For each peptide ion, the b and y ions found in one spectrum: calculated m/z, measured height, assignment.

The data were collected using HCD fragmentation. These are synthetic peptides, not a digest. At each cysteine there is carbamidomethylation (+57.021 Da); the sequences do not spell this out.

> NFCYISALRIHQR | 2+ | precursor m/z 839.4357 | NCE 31
175.119	100	y1
262.119	32	b2
303.178	20	y2
422.149	53	b3
440.236	25	y3
447.275	4	y7++
490.791	7	y8++
547.333	8	y9++
553.320	22	y4
585.213	21	b4
628.865	11	y10++
688.351	5	b11++
698.297	9	b5
708.880	16	y11++
752.380	12	b12++
782.414	11	y12++
980.575	11	y8
1093.659	5	y9
1125.551	16	b9
1238.635	7	b10
1256.722	3	y10
1375.694	16	b11
1503.753	29	b12

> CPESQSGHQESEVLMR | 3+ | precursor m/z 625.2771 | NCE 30
175.119	15	y1
258.091	15	b2
306.159	10	y2
367.697	2	y6++
387.133	29	b3
419.243	17	y3
442.172	18	b8++
474.165	5	b4
506.201	15	b9++
518.312	23	y4
564.777	24	y9++
570.722	12	b10++
593.288	18	y10++
636.804	54	y11++
647.354	6	y5
678.760	11	b12++
700.833	15	y12++
734.387	45	y6
744.349	100	y13++
746.277	4	b7
808.870	92	y14++
857.397	75	y15++
863.429	54	y7
883.336	5	b8
991.488	46	y8
1128.547	5	y9
1185.568	4	y10
1272.600	10	y11

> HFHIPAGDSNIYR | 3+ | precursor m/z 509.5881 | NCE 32
175.119	37	y1
211.600	3	b3++
268.142	7	b4++
285.135	37	b2
316.669	16	b5++
338.182	17	y2
352.187	14	b6++
422.194	63	b3
438.212	7	b8++
451.266	15	y3
496.743	64	y9++
535.278	63	b4
538.749	3	b10++
565.309	13	y4
652.341	43	y5
767.368	17	y6
824.390	100	y7
875.416	4	b8
895.427	78	y8
992.480	47	y9

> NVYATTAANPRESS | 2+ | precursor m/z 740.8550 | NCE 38
106.050	2	y1
193.082	2	y2
214.119	100	b2
377.182	53	b3
448.219	6	b4
478.226	5	y4
549.267	2	b5
575.278	69	y5
689.321	31	y6
760.358	51	y7
831.396	53	y8
932.443	52	y9
1033.491	66	y10
1104.528	60	y11
1267.591	52	y12

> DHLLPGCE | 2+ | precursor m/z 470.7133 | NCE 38
148.060	22	y1
253.093	69	b2
308.091	11	y2
365.113	3	y3
366.177	100	b3
462.165	8	y4
479.261	35	b4
633.336	3	b6

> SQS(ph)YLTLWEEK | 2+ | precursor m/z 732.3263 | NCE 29
147.113	14	y1
216.098	76	b2
276.155	25	y2
383.096	12	b3
405.198	29	y3
591.277	64	y4
704.361	43	y5
805.409	100	y6
918.493	68	y7
1081.556	50	y8
1248.555	46	y9

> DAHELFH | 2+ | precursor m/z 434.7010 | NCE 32
156.077	100	y1
187.071	2	b2
303.145	19	y2
324.130	22	b3
341.669	65	y5++
377.188	11	y6++
416.229	8	y3
453.173	32	b4
545.272	20	y4
566.257	18	b5
682.331	8	y5
713.325	4	b6

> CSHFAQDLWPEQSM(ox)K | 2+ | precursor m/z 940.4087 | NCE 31
147.113	4	y1
294.148	9	y2
381.180	30	y3
385.129	67	b3
509.239	6	y4
532.197	46	b4
603.234	31	b5
731.293	18	b6
735.334	100	y6
816.877	5	y13++
846.320	48	b7
921.413	26	y7
959.404	59	b8
1034.498	5	y8
1145.483	54	b9
1149.525	5	y9
1277.583	6	y10
1348.620	17	y11
1495.689	8	y12

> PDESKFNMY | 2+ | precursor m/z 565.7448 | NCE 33
182.081	92	y1
213.087	100	b2
313.122	35	y2
342.130	35	b3
409.688	12	b7++
429.162	23	b4
475.208	18	b8++
702.328	12	y5
704.325	24	b6
789.360	36	y6
818.368	32	b7
918.403	24	y7
949.408	18	b8
1033.430	55	y8